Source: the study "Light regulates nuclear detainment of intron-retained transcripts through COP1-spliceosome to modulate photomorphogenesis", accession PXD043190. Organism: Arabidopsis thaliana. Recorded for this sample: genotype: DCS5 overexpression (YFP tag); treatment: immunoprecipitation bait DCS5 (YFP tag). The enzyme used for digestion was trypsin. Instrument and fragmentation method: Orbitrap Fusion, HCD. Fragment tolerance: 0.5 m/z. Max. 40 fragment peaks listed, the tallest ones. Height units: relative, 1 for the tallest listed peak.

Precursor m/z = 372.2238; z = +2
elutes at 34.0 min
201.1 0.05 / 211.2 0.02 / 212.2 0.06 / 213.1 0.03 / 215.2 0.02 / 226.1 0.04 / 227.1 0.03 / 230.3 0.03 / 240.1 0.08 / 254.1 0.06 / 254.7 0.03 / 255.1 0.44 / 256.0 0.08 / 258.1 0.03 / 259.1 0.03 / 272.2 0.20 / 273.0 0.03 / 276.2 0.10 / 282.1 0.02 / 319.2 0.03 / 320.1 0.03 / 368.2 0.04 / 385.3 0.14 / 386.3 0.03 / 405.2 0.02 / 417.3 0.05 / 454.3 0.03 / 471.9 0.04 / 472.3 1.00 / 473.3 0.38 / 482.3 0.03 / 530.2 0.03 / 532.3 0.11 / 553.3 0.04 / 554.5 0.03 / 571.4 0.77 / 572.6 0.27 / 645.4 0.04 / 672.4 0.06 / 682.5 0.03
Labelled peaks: y4 at 472.3 | y4 iso1 at 473.3 | b3 or y2 at 272.2 | b4 at 385.3 | b4 iso1 at 386.3
Candidates:
#1 GTLLSPR (very low)
#2 LSGTIPR (very low)
#3 ILSASPR (very low)
Observed mass: 742.433 Da